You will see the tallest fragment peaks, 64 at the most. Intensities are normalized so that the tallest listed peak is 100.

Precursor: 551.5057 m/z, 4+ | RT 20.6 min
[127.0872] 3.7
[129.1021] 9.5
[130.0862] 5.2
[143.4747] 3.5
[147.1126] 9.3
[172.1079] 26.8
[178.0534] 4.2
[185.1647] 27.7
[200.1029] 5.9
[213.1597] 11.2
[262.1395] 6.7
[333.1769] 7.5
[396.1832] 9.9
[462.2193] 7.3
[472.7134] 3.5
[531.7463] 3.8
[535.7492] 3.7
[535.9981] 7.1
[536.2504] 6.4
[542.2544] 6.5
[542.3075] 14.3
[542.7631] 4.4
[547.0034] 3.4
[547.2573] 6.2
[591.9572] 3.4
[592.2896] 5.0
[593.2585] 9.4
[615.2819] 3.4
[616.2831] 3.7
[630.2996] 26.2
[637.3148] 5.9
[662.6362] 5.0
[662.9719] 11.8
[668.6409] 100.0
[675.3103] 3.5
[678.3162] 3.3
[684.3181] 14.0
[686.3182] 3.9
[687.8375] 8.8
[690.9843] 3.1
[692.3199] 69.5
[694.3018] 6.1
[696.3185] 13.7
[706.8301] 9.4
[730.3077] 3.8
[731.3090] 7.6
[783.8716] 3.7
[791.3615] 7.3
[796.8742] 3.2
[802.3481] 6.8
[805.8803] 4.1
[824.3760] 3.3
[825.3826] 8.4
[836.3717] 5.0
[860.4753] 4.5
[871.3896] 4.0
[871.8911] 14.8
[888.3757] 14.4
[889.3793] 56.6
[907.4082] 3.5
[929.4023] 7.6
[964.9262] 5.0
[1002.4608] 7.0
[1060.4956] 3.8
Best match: [+57.0215]-AADDRNETGRPATPTMEADK
Reliability: leaning
Precursor neutral mass: 2201.994 Da
Labelled peaks: 147.1126 = y1 | 262.1395 = y2 | 333.1769 = y3 | 462.2193 = y4 | 593.2585 = y5 | 694.3018 = y6 | 791.3615 = y7 | 396.1832 = y7++ | 1060.4956 = y10 | 637.3148 = y12++ | 687.8375 = y13++ | 591.9572 = y16+++ | 630.2996 = y17+++ | 1002.4608 = y18++ | 668.6409 = y18+++ | 692.3199 = y19+++ | 200.1029 = b2 | 706.8301 = b13++ | 805.8803 = b15++ | 129.1021 = y1-H2O | 130.0862 = y1-NH3 | 796.8742 = b15-H2O++ | 172.1079 = a2 | 547.0034 = precursor-H2O++++ | 547.2573 = precursor-H2O++++ iso1 | 592.2896 = y16+++ iso1

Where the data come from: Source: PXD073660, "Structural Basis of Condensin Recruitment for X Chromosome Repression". Material from Caenorhabditis elegans was analysed. Sample details: treatment: BS3 cross-linking; dose: 0.5 mM BS3; extract: in-gel trypsin digest of cross-linked bands. Digestion was done with trypsin. Instrument for these spectra: Orbitrap Ascend.